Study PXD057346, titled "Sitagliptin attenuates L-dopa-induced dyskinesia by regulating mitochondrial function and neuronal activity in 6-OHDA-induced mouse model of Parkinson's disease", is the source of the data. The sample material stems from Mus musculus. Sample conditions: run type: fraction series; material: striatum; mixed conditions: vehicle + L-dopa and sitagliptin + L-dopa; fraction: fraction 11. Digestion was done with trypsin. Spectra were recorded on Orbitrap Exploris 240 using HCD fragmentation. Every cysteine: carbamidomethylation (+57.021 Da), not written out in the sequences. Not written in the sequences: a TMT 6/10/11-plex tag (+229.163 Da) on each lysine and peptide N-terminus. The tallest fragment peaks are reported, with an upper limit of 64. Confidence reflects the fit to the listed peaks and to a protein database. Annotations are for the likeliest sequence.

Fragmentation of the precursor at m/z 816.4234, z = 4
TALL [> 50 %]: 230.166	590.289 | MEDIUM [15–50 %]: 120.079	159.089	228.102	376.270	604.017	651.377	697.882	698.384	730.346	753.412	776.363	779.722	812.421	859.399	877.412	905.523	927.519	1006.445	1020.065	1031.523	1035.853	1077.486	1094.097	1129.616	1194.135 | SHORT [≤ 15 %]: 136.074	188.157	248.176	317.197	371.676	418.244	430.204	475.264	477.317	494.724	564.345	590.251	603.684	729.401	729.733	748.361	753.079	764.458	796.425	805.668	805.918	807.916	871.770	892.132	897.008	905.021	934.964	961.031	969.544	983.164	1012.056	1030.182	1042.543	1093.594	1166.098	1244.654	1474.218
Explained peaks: y_1 (376.270); y_2 (477.317); y_3 (564.345); y_4 (651.377); y_5 (764.458); y_6 (927.519); y_7 (1042.543); y_10++ (697.882); y_12++ (905.021); y_12+++ (603.684); y_13++ (969.544); y_14++ (1020.065); y_15++ (1093.594); y_15+++ (729.401); y_16+++ (753.079); b_1 (317.197); b_2 (418.244); b_3 (475.264); b_4 (590.289); b_5 (776.363); b_6 (877.412); b_7 (1006.445); b_8 (1077.486); b_13++ (934.964); y_13-NH3++ (961.031); b_6-H2O (859.399); imm F (120.079); imm Y (136.074); imm W (159.089); tag ion (230.166); y_10++ isotope (698.384); y_15+++ isotope (729.733); y_16+++ isotope (753.412)
Proposed sequence: STGDWTEAFTEGKPVRDYLSSTK - 0.99
PTMs: only the fixed ones; Error: -14.7 ppm; Share of listed intensity explained: 59%; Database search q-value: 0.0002; Precursor neutral mass: 3261.664 Da